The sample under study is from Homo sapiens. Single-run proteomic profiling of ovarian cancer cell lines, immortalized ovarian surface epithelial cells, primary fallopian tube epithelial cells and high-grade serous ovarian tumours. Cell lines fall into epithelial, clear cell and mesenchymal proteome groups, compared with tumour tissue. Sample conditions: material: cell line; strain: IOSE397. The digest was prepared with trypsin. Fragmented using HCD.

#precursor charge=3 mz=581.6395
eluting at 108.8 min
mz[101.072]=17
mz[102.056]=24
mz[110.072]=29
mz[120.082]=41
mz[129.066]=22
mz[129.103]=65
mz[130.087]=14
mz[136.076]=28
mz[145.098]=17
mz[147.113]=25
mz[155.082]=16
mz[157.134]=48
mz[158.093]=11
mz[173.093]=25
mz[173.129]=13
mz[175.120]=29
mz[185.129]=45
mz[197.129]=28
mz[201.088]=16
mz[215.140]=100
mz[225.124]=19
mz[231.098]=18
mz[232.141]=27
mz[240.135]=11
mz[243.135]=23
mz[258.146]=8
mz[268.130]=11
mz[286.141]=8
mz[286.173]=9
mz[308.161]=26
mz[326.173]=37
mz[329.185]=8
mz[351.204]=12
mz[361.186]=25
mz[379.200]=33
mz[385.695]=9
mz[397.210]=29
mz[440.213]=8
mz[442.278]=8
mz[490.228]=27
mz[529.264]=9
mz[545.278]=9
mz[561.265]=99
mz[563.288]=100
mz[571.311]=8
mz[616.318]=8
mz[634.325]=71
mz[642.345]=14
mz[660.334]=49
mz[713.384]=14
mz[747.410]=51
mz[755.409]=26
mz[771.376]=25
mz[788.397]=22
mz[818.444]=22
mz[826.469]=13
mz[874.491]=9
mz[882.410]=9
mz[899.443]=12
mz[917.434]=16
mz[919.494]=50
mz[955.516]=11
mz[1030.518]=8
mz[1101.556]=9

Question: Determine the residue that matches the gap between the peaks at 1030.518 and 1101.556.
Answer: Measured gap 71.038 versus residue mass 71.037: a match to alanine (A).

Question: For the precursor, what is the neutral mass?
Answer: 1741.897 Da = 3 × (m/z − 1.00728).

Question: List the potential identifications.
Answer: LAAEKEALEQVAEEGR, very strong, 99%

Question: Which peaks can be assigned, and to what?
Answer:
101.07,imm(Q)
102.06,imm(E)
157.13,a2
158.09,y1-NH3
175.12,y1
185.13,b2
232.14,y2
329.19,AEK internal
361.19,y3
385.70,y7-H2O(2+)
490.23,y4
561.27,y5
642.35,b6
660.33,y6
713.38,b7
788.40,y7
826.47,b8
917.43,y8
955.52,b9
1030.52,y9
1101.56,y10

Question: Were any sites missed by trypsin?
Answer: missed=1; after K5.

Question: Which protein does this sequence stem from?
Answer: Inositol 1,4,5-trisphosphate receptor-interacting protein (ITPRIP, Q8IWB1), residues 62 to 77.

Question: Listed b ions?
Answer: b2, b6, b7, b8 and b9.